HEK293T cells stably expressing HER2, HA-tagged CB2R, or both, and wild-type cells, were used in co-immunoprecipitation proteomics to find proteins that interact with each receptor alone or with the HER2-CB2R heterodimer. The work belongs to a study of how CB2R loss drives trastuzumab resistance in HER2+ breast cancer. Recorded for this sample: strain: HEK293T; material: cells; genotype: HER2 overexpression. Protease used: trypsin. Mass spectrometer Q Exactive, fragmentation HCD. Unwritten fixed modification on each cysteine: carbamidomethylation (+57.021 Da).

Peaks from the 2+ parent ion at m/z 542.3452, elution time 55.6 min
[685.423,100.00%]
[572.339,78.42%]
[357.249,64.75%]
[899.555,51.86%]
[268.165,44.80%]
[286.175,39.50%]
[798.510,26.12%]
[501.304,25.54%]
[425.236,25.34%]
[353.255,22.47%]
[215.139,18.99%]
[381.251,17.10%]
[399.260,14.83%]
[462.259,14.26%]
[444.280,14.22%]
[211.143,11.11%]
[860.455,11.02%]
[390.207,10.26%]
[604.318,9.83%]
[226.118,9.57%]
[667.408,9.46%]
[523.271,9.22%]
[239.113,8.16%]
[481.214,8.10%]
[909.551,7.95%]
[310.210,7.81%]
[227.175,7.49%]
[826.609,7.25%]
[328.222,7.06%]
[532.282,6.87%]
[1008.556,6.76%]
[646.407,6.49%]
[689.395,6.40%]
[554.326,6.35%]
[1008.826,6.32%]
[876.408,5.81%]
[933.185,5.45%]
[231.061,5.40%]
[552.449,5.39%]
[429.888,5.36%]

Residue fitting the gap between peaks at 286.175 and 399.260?
A difference of 113.085 is observed; it matches leucine or isoleucine (L/I), residue mass 113.084.

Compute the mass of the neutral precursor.
(m/z − 1.00728) × 2 = 1082.676 Da.

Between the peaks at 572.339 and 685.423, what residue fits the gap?
Peak-to-peak difference 113.084; matches leucine or isoleucine (L/I), residue mass 113.084.

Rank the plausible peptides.
ALTLIAGSPLK, 0.99

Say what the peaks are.
- 211.143: internal PL
- 215.139: internal LT
- 227.175: internal LI
- 268.165: b3-H2O+
- 286.175: b3+
- 310.210: internal LTL-H2O
- 328.222: internal LTL
- 357.249: y3+
- 381.251: b4-H2O+
- 399.260: b4+
- 444.280: y4+
- 501.304: y5+
- 554.326: y6-H2O+
- 572.339: y6+
- 667.408: y7-H2O+
- 685.423: y7+
- 798.510: y8+
- 899.555: y9+